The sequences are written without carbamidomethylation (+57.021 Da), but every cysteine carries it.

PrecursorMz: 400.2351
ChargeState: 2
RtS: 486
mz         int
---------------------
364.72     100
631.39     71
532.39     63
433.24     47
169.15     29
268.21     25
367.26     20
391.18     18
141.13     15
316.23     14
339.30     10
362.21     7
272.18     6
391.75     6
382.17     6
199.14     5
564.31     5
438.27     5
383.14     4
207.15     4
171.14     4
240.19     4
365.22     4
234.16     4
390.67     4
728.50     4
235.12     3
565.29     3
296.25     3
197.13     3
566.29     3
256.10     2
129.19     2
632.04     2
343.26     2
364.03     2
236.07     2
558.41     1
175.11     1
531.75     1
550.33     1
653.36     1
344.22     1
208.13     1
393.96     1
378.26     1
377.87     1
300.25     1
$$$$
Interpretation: APVVAQSK (prob. 99%)
PTMs: none
Precursor error: -5.4 ppm
Explained intensity: 84%
Backbone bonds with an ion: 7 of 7
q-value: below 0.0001
Taxon: Prymnesium parvum
Explained peaks: 234.16 -> y2, 362.21 -> y3, 433.24 -> y4, 532.39 -> y5, 631.39 -> y6, 316.23 -> y6(2+), 728.50 -> y7, 364.72 -> y7(2+), 169.15 -> b2, 268.21 -> b3, 367.26 -> b4, 438.27 -> b5, 566.29 -> b6, 653.36 -> b7, 129.19 -> y1-H2O, 141.13 -> a2, 240.19 -> a3, 339.30 -> a4, 391.18 -> precursor-H2O(2+)

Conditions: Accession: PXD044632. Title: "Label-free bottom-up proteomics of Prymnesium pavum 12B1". Sample: Prymnesium parvum. Recorded for this sample: strain: 12B1; material: lyophilized cell pellet; extract: tryptic peptides (urea/SDS lysate). The digestion used trypsin. MS2 spectra: CID, acquired on Orbitrap Fusion. Fragment masses are of low resolution, good to about 0.5 m/z.